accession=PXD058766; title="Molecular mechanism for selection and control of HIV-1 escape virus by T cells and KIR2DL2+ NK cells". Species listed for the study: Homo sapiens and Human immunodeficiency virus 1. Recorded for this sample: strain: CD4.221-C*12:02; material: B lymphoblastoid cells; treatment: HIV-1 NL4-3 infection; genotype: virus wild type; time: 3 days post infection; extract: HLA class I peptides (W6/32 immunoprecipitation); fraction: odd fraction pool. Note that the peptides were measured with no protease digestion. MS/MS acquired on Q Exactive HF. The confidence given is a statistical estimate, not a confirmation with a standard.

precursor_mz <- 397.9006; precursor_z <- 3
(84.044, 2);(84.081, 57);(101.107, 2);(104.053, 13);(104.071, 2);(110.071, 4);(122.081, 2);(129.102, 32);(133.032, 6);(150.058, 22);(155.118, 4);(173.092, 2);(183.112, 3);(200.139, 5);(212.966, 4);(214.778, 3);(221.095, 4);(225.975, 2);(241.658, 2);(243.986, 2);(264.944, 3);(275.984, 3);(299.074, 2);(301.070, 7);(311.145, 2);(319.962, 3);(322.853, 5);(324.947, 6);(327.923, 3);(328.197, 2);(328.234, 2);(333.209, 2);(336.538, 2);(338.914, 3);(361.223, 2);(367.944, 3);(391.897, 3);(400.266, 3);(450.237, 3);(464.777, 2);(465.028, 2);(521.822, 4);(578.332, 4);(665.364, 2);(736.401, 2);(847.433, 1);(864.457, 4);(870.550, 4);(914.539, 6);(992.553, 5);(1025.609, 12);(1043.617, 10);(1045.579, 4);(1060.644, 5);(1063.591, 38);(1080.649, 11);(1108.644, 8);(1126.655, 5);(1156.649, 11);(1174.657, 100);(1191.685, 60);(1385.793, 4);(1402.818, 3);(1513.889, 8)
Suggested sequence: KAKQASKKTAM
ID confidence: 99%
Molecular formula: C50H94N16O15S; Calculated mass: 1190.6805 Da; Mass error: -0.5 ppm; Matched intensity: 47%; Backbone bonds with an ion: 10 of 10; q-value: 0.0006; Observed mass: 1190.680 Da; Stretches of unproven order: none
Peak identities: [(84.044, "imm Q-NH3"), (84.081, "imm K-NH3"), (101.107, "a1"), (104.053, "imm M"), (150.058, "y1"), (183.112, "b2-NH3"), (200.139, "b2"), (221.095, "y2"), (328.197, "internal-AKQ"), (328.234, "b3"), (391.897, "prec-H2O+++"), (450.237, "y4"), (521.822, "b10++"), (578.332, "y5"), (665.364, "y6"), (736.401, "y7"), (847.433, "y8-NH3"), (864.457, "y8"), (870.550, "b8"), (992.553, "y9"), (1025.609, "b10-NH3"), (1045.579, "y10-H2O"), (1063.591, "y10"), (1191.685, "prec")]